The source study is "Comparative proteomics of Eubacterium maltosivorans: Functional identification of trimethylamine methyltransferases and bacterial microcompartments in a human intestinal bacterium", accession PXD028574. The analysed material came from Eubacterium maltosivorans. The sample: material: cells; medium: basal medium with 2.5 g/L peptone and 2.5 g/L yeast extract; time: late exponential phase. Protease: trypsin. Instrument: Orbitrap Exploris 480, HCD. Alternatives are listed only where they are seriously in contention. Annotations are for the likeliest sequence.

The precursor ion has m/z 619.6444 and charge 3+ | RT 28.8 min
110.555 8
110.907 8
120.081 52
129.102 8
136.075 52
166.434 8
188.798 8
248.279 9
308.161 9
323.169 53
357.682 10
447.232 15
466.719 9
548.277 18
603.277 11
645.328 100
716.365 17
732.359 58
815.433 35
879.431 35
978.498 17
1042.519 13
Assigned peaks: 447.232 = y(4) | 548.277 = y(5) +T | 645.328 = y(6) +P | 323.169 = y(6)^2 | 732.359 = y(7) +S | 879.431 = y(8) +F | 603.277 = b(5) | 716.365 = b(6) +L | 815.433 = b(7) +V | 978.498 = b(8) +Y | 357.682 = y(7)-H2O^2 | 120.081 = immonium F | 136.075 = immonium Y
Assignment: MKDIDLVYFSPTGNTR
Confidence: 0.99
Next best: none
Modifications: none
Molecular formula: C82H129N21O26S
Calculated mass: 1855.9138 Da
Precursor mass error: -1.3 ppm
Explained intensity: 85%
Bonds covered: 8 of 15
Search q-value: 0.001
Source protein: Ferredoxin (CPZ25_005375, A0A4P9C7S4)
Position in protein: 27-42
Species: Eubacterium maltosivorans
Termini: one end was not made by the enzyme
Residues whose order the peaks leave open: M1-D5, G13-R16